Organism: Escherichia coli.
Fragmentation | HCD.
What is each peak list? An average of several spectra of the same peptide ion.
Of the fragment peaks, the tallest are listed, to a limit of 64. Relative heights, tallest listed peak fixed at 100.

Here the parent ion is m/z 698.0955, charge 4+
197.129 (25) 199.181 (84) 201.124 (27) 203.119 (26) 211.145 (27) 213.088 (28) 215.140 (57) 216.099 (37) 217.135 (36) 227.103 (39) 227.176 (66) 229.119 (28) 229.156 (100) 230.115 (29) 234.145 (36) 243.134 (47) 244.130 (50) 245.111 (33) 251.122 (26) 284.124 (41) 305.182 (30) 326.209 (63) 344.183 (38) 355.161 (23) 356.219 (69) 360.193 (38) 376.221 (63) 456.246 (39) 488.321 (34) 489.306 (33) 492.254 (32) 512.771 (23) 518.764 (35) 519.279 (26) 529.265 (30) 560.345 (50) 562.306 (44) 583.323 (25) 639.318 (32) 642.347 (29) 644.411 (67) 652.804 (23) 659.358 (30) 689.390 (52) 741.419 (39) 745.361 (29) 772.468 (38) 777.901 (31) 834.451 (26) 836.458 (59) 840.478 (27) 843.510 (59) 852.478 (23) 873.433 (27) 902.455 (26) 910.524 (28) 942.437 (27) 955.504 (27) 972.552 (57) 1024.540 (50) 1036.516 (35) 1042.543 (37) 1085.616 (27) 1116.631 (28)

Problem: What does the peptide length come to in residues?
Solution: It contains 24 residues.

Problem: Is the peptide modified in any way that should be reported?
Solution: Negative.

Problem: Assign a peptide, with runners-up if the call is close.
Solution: LLEYPDAALWQHQQEMFEAIAASK [99%]

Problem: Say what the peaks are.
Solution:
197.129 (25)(?) 199.181 (84)(a2) 201.124 (27)(?) 203.119 (26)(?) 211.145 (27)(?) 213.088 (28)(?) 215.140 (57)(?) 216.099 (37)(?) 217.135 (36)(?) 227.103 (39)(?) 227.176 (66)(b2) 229.119 (28)(?) 229.156 (100)(?) 230.115 (29)(internal AAS) 234.145 (36)(y2) 243.134 (47)(?) 244.130 (50)(?) 245.111 (33)(?) 251.122 (26)(?) 284.124 (41)(internal PDA) 305.182 (30)(y3) 326.209 (63)(?) 344.183 (38)(?) 355.161 (23)(internal PDAA) 356.219 (69)(b3) 360.193 (38)(?) 376.221 (63)(y4) 456.246 (39)(?) 488.321 (34)(?) 489.306 (33)(y5) 492.254 (32)(?) 512.771 (23)(?) 518.764 (35)(?) 519.279 (26)(b4) 529.265 (30)(?) 560.345 (50)(y6) 562.306 (44)(?) 583.323 (25)(?) 639.318 (32)(?) 642.347 (29)(?) 644.411 (67)(?) 652.804 (23)(?) 659.358 (30)(?) 689.390 (52)(y7) 741.419 (39)(?) 745.361 (29)(y13++) 772.468 (38)(?) 777.901 (31)(?) 834.451 (26)(?) 836.458 (59)(y8) 840.478 (27)(?) 843.510 (59)(?) 852.478 (23)(?) 873.433 (27)(b8) 902.455 (26)(?) 910.524 (28)(?) 942.437 (27)(?) 955.504 (27)(?) 972.552 (57)(?) 1024.540 (50)(?) 1036.516 (35)(?) 1042.543 (37)(?) 1085.616 (27)(?) 1116.631 (28)(?)

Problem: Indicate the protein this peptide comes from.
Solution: Nitrate reductase molybdenum cofactor assembly chaperone NarJ (narJ, P0AF26), residues 10 to 33.

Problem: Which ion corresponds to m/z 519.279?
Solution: The peak at m/z 519.279 is assigned to b4, which represents the first 4 residues (LLEY), charge 1+.

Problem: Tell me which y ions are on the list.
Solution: y2, y3, y4, y5, y6, y7, y8 and y13.

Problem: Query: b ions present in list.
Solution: b2, b3, b4 and b8.